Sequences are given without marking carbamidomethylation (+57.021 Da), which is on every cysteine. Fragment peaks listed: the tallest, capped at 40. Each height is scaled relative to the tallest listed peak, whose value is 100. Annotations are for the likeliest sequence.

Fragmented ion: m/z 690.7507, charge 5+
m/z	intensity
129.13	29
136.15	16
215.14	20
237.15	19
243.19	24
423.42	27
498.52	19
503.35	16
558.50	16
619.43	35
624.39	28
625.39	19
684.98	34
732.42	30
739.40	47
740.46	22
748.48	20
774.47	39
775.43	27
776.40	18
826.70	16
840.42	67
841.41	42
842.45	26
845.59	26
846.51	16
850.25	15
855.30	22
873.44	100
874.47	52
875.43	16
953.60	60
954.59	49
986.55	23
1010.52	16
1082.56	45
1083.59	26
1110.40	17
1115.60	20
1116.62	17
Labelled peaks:
619.43,b11^2
732.42,y6
423.42,y7^2
845.59,y7
855.30,b15^2
498.52,b9^2
1110.40,b20^2
826.70,b22^3
503.35,y4
846.51,y7 isotope
Proposed peptide: ISETGRHDVLEITTRPTPTNEEQLNDQISR
Match probability: 0.90
PTMs: none
Monoisotopic mass: 3448.7183 Da
Mass error: -0.3 ppm
Matched intensity: 19%
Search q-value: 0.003
Neutral mass: 3448.717 Da

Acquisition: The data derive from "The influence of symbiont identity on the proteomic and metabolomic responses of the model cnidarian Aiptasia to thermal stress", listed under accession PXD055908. Biological source: Exaiptasia diaphana. Experimental condition: material: host tissue fraction (symbionts removed). The proteins had been digested by trypsin. Setup: Orbitrap Fusion Lumos, HCD. Fragment tolerance: 0.5 m/z.